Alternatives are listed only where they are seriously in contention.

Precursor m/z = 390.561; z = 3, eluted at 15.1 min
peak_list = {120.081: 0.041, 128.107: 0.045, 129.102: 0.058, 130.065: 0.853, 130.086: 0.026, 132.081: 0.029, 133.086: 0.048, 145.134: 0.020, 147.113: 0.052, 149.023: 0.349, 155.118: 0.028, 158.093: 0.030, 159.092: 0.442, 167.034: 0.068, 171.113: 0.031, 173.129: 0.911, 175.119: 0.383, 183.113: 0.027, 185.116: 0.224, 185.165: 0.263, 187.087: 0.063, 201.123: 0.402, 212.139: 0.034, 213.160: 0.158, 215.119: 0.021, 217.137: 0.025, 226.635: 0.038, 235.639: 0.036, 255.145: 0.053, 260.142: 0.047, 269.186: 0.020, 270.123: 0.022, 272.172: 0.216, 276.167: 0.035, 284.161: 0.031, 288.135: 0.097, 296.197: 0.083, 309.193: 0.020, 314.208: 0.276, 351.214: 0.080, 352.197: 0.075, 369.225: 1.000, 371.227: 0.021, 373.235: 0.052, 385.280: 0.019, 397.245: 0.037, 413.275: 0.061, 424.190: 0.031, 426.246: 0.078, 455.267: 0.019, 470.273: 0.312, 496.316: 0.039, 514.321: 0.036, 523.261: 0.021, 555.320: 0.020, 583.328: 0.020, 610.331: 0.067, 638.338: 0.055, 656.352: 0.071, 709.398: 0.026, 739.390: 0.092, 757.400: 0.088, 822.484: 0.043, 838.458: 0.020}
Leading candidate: TVLVTWTPPR (prob. 50%); else TVIVTWTPPR (prob. 50%)
Measured neutral mass: 1168.661 Da
Matched peaks for the leading candidate: 369.23: y3; 173.13: a2; 159.09: immonium W; 201.12: b2; 175.12: y1; 470.27: y4; 314.21: b3; 185.17: internal-VL-CO; 185.12: y3++; 272.17: y2; 213.16: internal-VL; 288.14: internal-TW; 739.39: y6-H2O; 757.40: y6; 296.20: b3-H2O; 351.21: y3-H2O; 352.20: y3-NH3; 656.35: y5; 413.28: b4; 638.34: y5-H2O; 255.15: y2-NH3; 260.14: internal-TW-CO; 496.32: b5-H2O; 226.64: y4-H2O++; 235.64: y4++; 514.32: b5; 158.09: y1-NH3; 183.11: b2-H2O; 270.12: internal-TW-H2O; 838.46: y7-H2O; 385.28: a4

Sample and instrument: Experimental condition: strain: H9c2. Proteolysis was carried out with trypsin. Fragmentation: HCD.